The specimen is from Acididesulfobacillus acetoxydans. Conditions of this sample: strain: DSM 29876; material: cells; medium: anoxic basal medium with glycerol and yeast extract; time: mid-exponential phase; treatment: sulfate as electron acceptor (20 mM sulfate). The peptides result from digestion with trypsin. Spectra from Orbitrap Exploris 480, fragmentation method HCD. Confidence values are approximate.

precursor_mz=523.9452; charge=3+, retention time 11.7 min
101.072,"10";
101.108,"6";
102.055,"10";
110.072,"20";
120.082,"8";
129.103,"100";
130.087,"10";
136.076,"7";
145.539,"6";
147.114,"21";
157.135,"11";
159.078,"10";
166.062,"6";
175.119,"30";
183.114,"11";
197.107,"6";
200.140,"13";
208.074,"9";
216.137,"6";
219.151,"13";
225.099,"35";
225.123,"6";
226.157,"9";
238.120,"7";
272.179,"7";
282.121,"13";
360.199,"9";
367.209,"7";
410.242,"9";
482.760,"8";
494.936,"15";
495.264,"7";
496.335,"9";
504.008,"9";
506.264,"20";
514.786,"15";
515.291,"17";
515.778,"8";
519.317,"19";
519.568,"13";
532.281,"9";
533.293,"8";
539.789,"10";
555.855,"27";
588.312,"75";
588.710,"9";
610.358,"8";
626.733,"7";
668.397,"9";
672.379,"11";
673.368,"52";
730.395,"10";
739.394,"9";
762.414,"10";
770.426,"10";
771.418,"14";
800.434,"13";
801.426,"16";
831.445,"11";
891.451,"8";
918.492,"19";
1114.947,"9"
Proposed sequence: SHGLPPSVYETARR
Match confidence: 0.90
PTMs: none | Chemical formula: C68H108N22O21 | Calculated mass: 1568.8059 Da | Precursor mass error: +5.0 ppm | Intensity explained: 30% | Bond coverage: 6 of 13 | Protein's organism: Acididesulfobacillus acetoxydans | Observed mass: 1568.814 Da | Stretches of unproven order: P6-R13
Fragment annotation:
m/z 175.119: y1
m/z 539.789: y9 2+
m/z 588.312: y10 2+
m/z 673.368: y12 2+
m/z 494.936: y13 3+
m/z 225.099: b2
m/z 282.121: b3
m/z 197.107: a2
m/z 102.055: imm(E)
m/z 110.072: imm(H)
m/z 136.076: imm(Y)